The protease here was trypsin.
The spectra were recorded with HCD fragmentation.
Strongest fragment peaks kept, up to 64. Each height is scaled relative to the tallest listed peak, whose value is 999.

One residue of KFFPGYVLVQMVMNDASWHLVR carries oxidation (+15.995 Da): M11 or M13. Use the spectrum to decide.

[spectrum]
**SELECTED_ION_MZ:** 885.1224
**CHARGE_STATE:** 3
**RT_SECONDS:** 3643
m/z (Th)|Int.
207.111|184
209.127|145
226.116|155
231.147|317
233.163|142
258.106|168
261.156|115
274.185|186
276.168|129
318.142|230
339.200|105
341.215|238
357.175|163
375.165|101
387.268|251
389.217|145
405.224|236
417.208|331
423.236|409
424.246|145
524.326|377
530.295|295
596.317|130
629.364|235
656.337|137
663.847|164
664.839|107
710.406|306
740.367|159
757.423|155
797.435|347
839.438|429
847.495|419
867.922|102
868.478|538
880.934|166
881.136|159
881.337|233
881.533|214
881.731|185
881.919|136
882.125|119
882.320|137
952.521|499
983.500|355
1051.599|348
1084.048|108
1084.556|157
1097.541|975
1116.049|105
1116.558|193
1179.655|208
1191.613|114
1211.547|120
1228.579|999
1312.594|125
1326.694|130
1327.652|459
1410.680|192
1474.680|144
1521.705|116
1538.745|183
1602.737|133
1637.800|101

M11 accounts for b11^2+ at 663.847, y10 at 1228.579 and y11 at 1327.652, which M13 cannot do. KFFPGYVLVQM[+15.9949]VMNDASWHLVR, modified at M11.

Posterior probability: 0.99
Marked peaks:
- 274.185: y2
- 387.268: y3
- 524.326: y4
- 710.406: y5
- 797.435: y6
- 868.478: y7
- 983.500: y8
- 1097.541: y9
- 1228.579: y10
- 1327.652: y11
- 1474.680: y12
- 1602.737: y13
- 1116.049: y19^2+
- 276.168: b2
- 423.236: b3
- 740.367: b6
- 839.438: b7
- 952.521: b8
- 1051.599: b9
- 1179.655: b10
- 1326.694: b11
- 663.847: b11^2+
- 1211.547: y10-NH3
- 1410.680: y12-CH4SO
- 1538.745: y13-CH4SO
- 1637.800: y14-CH4SO
- 1084.048: y19-CH4SO^2+
- 405.224: b3-H2O
- 318.142: PGY internal
- 341.215: LVQ internal
- 375.165: VQM[+15.9949] internal
- 417.208: PGYV internal
- 530.295: PGYVL internal
- 629.364: PGYVLV internal
- 1084.556: y19-CH4SO^2+ iso1
- 1116.558: y19^2+ iso1